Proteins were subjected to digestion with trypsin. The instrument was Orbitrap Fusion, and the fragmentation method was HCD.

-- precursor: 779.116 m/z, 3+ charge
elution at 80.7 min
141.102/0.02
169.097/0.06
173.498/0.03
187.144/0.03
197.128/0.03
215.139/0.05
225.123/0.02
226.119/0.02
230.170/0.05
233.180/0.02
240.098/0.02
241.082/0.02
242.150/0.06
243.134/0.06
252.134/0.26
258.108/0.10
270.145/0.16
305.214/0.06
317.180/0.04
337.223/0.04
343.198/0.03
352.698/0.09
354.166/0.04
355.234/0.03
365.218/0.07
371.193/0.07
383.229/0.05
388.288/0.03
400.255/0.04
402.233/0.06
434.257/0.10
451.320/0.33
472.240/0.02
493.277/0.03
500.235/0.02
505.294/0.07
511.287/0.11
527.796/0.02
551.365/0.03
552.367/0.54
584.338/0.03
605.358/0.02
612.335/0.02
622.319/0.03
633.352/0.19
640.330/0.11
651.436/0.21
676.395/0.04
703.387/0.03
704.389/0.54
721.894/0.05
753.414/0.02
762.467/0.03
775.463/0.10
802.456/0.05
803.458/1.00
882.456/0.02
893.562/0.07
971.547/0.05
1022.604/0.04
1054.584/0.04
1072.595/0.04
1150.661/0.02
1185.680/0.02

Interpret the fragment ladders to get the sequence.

With a charge of 3+, the precursor at m/z 779.116 amounts to 2334.326 Da as a neutral molecule.

y ladder, read from the C-terminal end, beginning with water plus a proton (19.018):
y1 451.320: +432.302 = K(+304.21)
y2 552.367: +101.047 = T
y3 651.436: +99.069 = V
y5 893.562: +242.126 = possibly E + L/I
y6 1022.604: +129.042 = E
y7 1150.661: +128.057 = Q
Going from the last y ion to the whole peptide (MH+): 1184.67 = an unassigned stretch

b-ion ladder, read starting at the N-terminus, from a single proton (1.007):
b1 434.257: +433.250 = E with the terminal +304.21
b2 505.294: +71.037 = A
b3 633.352: +128.058 = Q
b4 704.389: +71.037 = A
b5 803.458: +99.069 = V
b7 971.547: +168.089 = possibly A + P
b8 1072.595: +101.048 = T
b9 1185.680: +113.085 = L/I

So far the sequence reads [TMTpro]-EAQAV<gap 168.089>TLQE<gap 242.126>VTK[TMTpro], with masses in place of the unread parts. L is written for L/I.

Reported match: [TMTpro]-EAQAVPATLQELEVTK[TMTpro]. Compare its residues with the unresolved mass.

Gap 168.089 -> PA (168.090)
Gap 242.126 -> LE (242.127)
The whole peptide comes to 2334.329 Da, against 2334.326 measured.

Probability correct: 0.99
Fragment annotation: {"141.102": "internal PA-CO", "169.097": "internal PA", "187.144": "internal TL-CO", "197.128": "internal VP", "215.139": "internal TL", "225.123": "internal EL-H2O", "240.098": "internal QE-H2O", "242.150": "internal LQ", "243.134": "internal EL", "252.134": "internal PAT-H2O", "258.108": "internal QE", "270.145": "internal PAT", "305.214": "tag ion", "343.198": "internal TLQ", "371.193": "internal LQE", "383.229": "internal PATL", "434.257": "b1", "451.320": "y1", "472.240": "internal TLQE", "500.235": "internal QELE", "505.294": "b2", "511.287": "internal PATLQ", "552.367": "y2", "605.358": "a3", "633.352": "b3", "640.330": "internal PATLQE", "651.436": "y3", "676.395": "a4", "704.389": "b4", "762.467": "y4-H2O", "775.463": "a5", "803.458": "b5", "893.562": "y5", "971.547": "b7", "1022.604": "y6", "1054.584": "b8-H2O", "1072.595": "b8", "1150.661": "y7", "1185.680": "b9"}